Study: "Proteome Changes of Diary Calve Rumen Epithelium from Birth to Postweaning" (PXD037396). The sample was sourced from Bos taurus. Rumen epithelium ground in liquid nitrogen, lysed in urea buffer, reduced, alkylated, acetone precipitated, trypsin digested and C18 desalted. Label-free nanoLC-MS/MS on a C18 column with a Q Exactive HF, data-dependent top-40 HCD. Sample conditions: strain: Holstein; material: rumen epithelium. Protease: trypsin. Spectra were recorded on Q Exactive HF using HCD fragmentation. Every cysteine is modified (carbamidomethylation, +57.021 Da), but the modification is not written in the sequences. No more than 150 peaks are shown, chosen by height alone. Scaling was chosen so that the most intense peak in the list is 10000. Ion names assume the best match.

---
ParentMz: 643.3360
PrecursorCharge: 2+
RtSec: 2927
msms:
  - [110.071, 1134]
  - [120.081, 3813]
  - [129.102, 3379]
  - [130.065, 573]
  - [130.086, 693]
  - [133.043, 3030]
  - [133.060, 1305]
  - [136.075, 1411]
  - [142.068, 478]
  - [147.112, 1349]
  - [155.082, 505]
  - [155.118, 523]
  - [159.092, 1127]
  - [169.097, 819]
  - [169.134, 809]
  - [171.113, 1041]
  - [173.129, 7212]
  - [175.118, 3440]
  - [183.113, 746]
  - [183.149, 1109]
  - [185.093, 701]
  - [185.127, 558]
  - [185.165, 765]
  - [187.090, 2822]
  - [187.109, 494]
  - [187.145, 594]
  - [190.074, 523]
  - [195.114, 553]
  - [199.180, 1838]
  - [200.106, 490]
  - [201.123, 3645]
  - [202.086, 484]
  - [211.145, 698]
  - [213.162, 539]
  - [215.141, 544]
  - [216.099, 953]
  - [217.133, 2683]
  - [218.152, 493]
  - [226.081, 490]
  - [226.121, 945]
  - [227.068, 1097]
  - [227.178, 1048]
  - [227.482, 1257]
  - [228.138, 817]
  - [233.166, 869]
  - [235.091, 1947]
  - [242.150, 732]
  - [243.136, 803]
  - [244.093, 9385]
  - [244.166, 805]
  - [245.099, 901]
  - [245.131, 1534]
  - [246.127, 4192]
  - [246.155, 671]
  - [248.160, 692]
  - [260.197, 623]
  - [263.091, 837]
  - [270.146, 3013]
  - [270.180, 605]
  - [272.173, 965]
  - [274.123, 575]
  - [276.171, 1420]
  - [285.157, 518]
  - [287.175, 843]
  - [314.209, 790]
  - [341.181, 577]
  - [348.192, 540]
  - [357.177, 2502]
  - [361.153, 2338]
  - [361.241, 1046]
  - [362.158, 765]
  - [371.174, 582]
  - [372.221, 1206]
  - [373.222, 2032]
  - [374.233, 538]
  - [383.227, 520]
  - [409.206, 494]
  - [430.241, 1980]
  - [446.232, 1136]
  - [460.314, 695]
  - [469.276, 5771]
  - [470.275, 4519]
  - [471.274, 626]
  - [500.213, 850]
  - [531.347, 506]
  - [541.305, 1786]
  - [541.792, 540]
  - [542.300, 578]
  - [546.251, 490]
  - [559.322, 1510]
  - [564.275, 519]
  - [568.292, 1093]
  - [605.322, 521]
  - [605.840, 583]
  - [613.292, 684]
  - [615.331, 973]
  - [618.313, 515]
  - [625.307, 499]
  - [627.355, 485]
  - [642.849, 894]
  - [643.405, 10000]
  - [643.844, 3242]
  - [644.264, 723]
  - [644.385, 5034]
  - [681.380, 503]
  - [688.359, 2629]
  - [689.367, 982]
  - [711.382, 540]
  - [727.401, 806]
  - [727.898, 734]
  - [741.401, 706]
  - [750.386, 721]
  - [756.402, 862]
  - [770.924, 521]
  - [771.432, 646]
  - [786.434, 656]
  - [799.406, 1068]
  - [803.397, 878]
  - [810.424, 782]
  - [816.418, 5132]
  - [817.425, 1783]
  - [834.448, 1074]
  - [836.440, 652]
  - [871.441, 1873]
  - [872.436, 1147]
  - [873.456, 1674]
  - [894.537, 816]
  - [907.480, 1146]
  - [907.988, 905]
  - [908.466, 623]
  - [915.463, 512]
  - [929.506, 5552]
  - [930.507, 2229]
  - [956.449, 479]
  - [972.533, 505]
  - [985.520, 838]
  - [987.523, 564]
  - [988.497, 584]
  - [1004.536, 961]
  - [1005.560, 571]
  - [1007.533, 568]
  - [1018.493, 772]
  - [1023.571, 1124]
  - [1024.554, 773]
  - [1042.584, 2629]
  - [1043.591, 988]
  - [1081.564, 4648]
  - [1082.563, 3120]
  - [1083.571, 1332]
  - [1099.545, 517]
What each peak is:
y1: 175.118
y2: 246.155
y4: 446.232
y5: 559.322
y6: 688.359
y7: 816.418
y8: 929.506
y9: 1042.584
b2: 244.093
b3: 357.177
y5-H2O: 541.305
y5-NH3: 542.300
y7-NH3: 799.406
b2-H2O: 226.081
b2-NH3: 227.068
a2: 216.099
y6 13C: 689.367
y7 13C: 817.425
y8 13C: 930.507
y9 13C: 1043.591
Ranking:
#1 DQLLQELAEAR (0.90)
Chemical formula: C54H92N16O20; Calculated mass: 1284.6674 Da; Backbone bonds with an ion: 8 of 10; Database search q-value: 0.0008; Protein: Serine/threonine-protein kinase MRCK gamma (CDC42BPG, A0A3Q1MA37); Protein's organism: Bos taurus